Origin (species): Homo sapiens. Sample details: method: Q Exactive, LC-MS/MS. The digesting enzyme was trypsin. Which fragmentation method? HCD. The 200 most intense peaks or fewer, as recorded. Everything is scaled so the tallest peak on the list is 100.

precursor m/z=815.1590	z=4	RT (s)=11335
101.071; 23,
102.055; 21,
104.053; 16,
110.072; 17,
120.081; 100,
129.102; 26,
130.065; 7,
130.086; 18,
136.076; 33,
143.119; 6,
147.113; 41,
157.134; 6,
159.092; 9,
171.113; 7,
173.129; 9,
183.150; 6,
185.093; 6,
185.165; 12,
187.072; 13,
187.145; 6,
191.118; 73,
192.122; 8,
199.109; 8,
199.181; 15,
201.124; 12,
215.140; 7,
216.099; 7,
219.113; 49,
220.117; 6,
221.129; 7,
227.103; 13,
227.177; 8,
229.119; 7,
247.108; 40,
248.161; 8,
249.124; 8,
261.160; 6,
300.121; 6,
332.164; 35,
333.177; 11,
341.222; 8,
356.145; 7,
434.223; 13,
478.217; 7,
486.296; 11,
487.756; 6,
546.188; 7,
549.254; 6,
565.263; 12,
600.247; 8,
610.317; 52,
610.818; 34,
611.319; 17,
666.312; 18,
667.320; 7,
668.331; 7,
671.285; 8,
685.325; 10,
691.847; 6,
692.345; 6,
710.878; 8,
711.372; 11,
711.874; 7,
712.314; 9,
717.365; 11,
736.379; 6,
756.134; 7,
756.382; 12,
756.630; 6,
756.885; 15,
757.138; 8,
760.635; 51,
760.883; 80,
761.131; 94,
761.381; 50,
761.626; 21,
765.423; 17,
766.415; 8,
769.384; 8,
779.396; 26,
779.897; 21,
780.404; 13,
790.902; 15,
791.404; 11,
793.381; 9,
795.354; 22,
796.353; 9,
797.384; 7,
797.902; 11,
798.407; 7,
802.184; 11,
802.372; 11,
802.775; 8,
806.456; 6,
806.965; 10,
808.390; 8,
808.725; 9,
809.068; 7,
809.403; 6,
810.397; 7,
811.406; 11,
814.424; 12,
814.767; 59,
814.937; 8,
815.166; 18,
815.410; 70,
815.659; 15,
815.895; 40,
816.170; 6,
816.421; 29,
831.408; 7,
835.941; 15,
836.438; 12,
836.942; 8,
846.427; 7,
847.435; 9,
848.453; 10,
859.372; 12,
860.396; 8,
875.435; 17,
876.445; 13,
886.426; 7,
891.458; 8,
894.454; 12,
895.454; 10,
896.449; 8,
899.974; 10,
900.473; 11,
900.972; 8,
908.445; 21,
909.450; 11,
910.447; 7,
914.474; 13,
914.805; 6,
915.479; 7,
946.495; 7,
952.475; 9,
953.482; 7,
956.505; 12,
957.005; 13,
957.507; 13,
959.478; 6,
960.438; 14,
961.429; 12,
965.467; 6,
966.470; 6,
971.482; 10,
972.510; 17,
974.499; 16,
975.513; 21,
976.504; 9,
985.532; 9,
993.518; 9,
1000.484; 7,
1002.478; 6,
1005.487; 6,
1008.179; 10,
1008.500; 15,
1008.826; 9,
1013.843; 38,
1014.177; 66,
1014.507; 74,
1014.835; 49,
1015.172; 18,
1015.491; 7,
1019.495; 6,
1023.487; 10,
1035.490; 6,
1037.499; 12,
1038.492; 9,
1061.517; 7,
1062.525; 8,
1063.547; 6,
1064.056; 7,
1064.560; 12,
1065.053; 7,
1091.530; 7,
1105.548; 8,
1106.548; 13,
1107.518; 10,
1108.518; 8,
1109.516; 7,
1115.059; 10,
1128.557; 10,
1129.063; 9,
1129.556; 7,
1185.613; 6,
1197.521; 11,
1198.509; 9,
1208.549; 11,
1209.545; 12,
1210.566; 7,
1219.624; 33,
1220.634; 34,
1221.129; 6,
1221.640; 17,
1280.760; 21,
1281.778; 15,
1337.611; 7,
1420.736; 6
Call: AFPSDHYAIESQLQLHGLNIEESMRMIK
Assignment confidence: 90%
Also possible: none close
Chemical formula: C143H225N39O44S2 | Calculated monoisotopic mass: 3256.6009 Da | From protein: Kynureninase (KYNU, Q16719) | Protein positions: 164-191 | Residues the ladder does not order: A1-F2, P3-S4, D5-Y7, A8-I9, E10-Q12, G17-N19, S23-I27
Peak identities:
imm(F) 120.081
y(26)++++ 2nd isotope 761.131
y(26)++++ isotope 760.883
y(26)+++ 2nd isotope 1014.507
a(2) 191.118
y(26)+++ isotope 1014.177
y(26)++++ 760.635
y(26)++++ 3rd isotope 761.381
y(26)+++ 3rd isotope 1014.835
b(2) 219.113
y(1) 147.113
y(26)+++ 1013.843
y(21)++ 1220.634
imm(Y) 136.076
y(1)-H2O 129.102
y(13)++ 779.396
imm(Q) 101.071
y(13)++ isotope 779.897
imm(E) 102.055
y(1)-NH3 130.086
imm(H) 110.072
y(21)++ 2nd isotope 1221.640
y(6) 765.423
imm(M) 104.053
y(14)++ 835.941
y(13)++ 2nd isotope 780.404
y(16)++ isotope 957.005
y(16)++ 2nd isotope 957.507
y(14)++ isotope 836.438
y(7) 894.454
y(16)++ 956.505
y(15)++ isotope 900.473
y(15)++ 899.974
y(7) isotope 895.454
y(8) 1023.487
y(19)++ 1128.557
y(19)++ isotope 1129.063
y(24)+++ 952.475
a(2) isotope 192.122
y(12)++ 710.878
y(15)-NH3++ 891.458
y(14)++ 2nd isotope 836.942
y(15)++ 2nd isotope 900.972
y(19)++ 2nd isotope 1129.556
b(19)++ 1061.517
y(12) 1420.736
b(2) isotope 220.117
y(21)++ isotope 1221.129
y(8)-H2O 1005.487
b(9) 1002.478
int(PSD) 300.121